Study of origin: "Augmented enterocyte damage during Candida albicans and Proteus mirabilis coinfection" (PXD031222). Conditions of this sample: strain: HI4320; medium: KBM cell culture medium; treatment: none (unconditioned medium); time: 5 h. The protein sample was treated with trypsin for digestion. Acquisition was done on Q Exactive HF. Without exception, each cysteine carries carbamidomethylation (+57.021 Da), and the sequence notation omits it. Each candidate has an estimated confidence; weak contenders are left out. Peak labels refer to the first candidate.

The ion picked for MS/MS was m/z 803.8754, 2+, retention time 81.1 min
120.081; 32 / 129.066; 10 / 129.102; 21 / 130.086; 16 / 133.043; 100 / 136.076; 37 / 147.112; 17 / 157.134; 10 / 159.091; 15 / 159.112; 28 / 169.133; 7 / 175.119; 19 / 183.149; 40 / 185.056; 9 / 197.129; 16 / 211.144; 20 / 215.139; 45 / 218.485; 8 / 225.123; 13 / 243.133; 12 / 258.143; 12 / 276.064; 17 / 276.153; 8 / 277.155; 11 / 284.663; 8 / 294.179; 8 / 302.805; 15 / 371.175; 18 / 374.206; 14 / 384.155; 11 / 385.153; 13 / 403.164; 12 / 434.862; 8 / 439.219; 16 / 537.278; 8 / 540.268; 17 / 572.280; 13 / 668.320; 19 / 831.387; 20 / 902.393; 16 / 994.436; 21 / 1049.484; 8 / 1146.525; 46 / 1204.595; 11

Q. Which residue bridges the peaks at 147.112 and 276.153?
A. Difference 129.041, in line with glutamate (E) (residue mass 129.043).

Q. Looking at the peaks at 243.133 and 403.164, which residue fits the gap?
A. Subtraction gives 160.031, which matches the residue mass of cysteine (C) with carbamidomethylation (160.031).

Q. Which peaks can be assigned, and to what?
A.
* 147.112 = y1+
* 276.153 = y2+
* 439.219 = y3+
* 540.268 = y4+
* 668.320 = y6+
* 831.387 = y7+
* 994.436 = y8+
* 1204.595 = y10+
* 243.133 = b2+
* 403.164 = b3+
* 129.102 = y1-H2O+
* 130.086 = y1-NH3+
* 258.143 = y2-H2O+
* 225.123 = b2-H2O+
* 385.153 = b3-H2O+
* 1049.484 = b9-H2O+
* 215.139 = a2+
* 371.175 = int. LCP
* 374.206 = int. PIY
* 384.155 = int. YYG
* 133.043 = imm. C(cam)
* 136.076 = imm. Y

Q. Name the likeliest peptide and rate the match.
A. ELCPIYYGATYEK
Confidence: very strong
Competing matches: none found

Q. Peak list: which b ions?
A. b2 and b3.

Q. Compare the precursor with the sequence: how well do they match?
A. Calculation gives m/z 803.8765, hence an error of -1.4 ppm.